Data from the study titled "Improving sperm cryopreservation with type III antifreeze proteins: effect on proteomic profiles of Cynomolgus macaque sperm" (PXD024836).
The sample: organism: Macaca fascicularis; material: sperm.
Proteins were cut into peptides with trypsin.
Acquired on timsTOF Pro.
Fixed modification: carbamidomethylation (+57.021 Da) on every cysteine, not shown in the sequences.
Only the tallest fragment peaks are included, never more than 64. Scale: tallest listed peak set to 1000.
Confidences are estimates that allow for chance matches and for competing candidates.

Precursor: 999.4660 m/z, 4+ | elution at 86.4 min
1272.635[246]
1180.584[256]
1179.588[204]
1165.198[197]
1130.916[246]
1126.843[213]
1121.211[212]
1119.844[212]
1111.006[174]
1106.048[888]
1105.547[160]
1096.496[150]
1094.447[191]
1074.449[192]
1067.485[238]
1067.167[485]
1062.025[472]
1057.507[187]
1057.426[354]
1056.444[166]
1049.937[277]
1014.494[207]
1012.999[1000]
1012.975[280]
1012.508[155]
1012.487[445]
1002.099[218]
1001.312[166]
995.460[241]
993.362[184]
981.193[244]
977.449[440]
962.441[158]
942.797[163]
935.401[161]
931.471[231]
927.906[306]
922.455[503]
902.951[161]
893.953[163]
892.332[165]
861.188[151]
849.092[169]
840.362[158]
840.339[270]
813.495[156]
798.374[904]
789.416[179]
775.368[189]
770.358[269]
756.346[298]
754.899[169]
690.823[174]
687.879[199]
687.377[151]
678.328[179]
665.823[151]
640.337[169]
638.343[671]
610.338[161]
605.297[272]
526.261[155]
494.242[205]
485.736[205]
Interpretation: not identified